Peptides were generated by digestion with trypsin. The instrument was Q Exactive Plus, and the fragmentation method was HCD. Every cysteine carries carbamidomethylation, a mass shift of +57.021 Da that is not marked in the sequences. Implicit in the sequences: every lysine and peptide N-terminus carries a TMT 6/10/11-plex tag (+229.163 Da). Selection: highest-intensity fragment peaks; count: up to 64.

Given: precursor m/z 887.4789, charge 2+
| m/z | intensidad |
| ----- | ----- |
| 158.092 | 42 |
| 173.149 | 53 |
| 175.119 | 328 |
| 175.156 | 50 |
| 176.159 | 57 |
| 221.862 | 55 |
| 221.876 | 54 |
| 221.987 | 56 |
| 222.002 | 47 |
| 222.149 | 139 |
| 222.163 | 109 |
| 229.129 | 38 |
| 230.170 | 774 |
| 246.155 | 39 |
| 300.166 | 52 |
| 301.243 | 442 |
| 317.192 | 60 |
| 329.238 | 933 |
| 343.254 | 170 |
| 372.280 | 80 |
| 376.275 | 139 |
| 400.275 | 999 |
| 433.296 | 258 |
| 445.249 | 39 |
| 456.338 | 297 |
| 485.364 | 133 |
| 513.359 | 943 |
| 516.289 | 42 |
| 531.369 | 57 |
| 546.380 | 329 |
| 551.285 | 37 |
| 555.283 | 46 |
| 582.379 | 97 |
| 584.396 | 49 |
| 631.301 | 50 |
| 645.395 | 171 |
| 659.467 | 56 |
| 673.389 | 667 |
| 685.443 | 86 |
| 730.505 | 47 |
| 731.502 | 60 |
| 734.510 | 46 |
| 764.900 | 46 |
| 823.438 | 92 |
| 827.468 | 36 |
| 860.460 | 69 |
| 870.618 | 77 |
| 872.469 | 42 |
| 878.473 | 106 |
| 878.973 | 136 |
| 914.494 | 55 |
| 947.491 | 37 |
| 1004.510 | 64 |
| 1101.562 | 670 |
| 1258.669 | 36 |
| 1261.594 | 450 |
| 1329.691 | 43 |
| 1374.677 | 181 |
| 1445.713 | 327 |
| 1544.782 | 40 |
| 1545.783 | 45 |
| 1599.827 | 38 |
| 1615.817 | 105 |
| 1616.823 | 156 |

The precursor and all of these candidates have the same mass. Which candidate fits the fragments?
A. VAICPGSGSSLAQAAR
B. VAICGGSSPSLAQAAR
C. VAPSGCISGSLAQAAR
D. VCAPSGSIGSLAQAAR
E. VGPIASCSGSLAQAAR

The peptide is VAICPGSGSSLAQAAR (A).

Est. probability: 99%
Explained peaks: 175.12 = y1; 246.16 = y2; 317.19 = y3; 445.25 = y4; 516.29 = y5; 860.46 = y9; 947.49 = y10; 1004.51 = y11; 1101.56 = y12; 551.29 = y12(2+); 1261.59 = y13; 631.30 = y13(2+); 1374.68 = y14; 1445.71 = y15; 329.24 = b1; 400.28 = b2; 513.36 = b3; 673.39 = b4; 827.47 = b6; 914.49 = b7; 1258.67 = b11; 1329.69 = b12; 1599.83 = b15; 158.09 = y1-17; 229.13 = y2-17; 300.17 = y3-17; 301.24 = a1; 372.28 = a2; 485.36 = a3; 645.40 = a4; 878.47 = p-18(2+); 230.17 = intact tag; 878.97 = p-18(2+) iso1